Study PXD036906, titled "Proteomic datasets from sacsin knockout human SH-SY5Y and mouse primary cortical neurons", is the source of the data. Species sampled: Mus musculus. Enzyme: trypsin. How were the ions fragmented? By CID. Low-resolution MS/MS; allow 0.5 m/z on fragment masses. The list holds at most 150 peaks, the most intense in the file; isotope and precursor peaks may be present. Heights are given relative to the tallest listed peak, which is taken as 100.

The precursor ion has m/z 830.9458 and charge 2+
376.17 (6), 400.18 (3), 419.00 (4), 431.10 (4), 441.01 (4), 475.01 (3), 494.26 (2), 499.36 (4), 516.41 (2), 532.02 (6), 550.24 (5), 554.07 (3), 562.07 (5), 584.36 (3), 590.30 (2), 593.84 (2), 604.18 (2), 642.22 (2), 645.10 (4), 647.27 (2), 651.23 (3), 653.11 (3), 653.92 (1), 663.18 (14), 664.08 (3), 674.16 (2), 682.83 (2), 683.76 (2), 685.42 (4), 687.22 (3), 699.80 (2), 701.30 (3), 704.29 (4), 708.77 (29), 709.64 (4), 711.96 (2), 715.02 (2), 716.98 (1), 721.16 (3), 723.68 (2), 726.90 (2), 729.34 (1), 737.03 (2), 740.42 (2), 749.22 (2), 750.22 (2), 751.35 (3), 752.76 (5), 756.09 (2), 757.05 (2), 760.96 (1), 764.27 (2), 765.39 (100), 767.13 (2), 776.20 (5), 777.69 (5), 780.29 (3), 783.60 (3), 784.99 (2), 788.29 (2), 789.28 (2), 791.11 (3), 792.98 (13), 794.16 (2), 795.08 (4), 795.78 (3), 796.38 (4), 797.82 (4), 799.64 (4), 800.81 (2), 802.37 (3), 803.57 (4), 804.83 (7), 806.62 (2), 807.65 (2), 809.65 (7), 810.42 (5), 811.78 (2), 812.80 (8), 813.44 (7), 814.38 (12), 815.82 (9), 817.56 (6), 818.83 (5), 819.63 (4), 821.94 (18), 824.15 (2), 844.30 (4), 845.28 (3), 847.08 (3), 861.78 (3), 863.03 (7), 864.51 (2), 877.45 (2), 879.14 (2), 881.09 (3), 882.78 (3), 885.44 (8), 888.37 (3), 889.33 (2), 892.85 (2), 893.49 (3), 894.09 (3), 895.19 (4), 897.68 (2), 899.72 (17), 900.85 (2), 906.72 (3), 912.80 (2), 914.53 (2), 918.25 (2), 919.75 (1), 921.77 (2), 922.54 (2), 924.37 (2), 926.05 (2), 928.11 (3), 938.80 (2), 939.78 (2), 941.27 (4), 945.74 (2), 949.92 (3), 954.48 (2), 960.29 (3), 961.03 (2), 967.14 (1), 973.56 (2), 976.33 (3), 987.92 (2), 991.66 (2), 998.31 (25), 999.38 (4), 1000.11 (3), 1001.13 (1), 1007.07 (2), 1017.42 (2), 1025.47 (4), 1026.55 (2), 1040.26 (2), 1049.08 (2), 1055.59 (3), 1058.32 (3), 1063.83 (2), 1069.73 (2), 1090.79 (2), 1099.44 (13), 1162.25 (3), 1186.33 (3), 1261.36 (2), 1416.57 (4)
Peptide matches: {"[TMT6plex]-AVVGEEALTSDDLL": 0.99}
Calculated mass: 1659.8770 Da; Mass error: +0.0 ppm; Explained intensity: 20%; Bond coverage: 8 of 13; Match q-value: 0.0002; Cleavage: one end was not made by the enzyme
Fragment ions:
- b2, 400.18
- y4, 475.01
- y5, 562.07
- y6, 663.18
- y6 13C, 664.08
- b5, 685.42
- y7, 776.20
- b6-H2O, 796.38
- b6, 814.38
- precursor-H2O++, 821.94
- b7, 885.44
- y9, 976.33
- b8, 998.31
- b8 13C, 999.38
- b9, 1099.44
- b12, 1416.57